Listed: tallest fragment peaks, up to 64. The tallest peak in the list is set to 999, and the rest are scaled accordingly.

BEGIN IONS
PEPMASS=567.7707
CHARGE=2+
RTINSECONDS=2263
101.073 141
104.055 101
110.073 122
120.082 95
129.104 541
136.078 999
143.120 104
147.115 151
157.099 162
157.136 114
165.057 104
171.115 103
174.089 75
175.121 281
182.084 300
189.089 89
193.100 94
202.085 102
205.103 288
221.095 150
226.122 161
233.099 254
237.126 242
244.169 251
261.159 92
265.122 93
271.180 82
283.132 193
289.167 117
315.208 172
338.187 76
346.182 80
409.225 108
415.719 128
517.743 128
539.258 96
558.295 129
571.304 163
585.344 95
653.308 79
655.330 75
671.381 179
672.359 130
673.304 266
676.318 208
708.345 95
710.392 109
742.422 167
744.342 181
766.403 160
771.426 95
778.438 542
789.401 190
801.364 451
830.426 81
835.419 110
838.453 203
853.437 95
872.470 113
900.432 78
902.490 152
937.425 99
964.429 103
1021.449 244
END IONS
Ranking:
1. LGYGAGYYDR [99%]
Elemental formula: C52H71N13O16; Theoretical neutral mass: 1133.5142 Da; Mass error: +11.2 ppm; Intensity explained: 25%; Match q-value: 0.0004; Observed mass: 1133.527 Da; Residues whose order the peaks leave open: G6-D9
Peak assignments: imm. Y (136.078); a_2 (143.120); b_2 (171.115); y_1 (175.121); y_5 (673.304); y_6 (744.342); y_7 (801.364); y_8 (964.429); y_9 (1021.449)

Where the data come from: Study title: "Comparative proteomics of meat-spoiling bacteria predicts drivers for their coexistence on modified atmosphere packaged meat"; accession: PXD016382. Sample conditions: material: bacterial cells; medium: meat simulation medium; time: exponential growth phase. The proteins underwent trypsin digestion. Peptides were fragmented with HCD and the spectra were recorded on Q Exactive HF-X.